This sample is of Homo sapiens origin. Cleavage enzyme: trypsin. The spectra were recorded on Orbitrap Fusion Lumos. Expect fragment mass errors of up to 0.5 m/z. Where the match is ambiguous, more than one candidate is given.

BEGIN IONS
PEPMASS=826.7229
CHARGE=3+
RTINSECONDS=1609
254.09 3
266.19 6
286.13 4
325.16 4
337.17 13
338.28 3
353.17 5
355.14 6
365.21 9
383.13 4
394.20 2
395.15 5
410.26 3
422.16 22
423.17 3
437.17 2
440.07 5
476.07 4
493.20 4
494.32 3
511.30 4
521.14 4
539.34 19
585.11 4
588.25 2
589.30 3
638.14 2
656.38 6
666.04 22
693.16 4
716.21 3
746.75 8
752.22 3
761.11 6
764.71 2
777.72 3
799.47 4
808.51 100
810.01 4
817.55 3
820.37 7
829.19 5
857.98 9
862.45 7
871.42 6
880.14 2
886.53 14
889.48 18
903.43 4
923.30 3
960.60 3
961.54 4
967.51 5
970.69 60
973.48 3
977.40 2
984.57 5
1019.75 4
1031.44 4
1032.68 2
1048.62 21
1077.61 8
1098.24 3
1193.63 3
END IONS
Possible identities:
- QFFDKVPAKHSYGMLFC(+57.02)SC(+57.02)R [75%]
Neutral mass: 2477.147 Da
Peak labels: 365.21 -> y5++; 395.15 -> a3+; 422.16 -> y3+; 666.04 -> b5+; 808.51 -> y13++; 862.45 -> b7+; 970.69 -> y16++; 973.48 -> y7+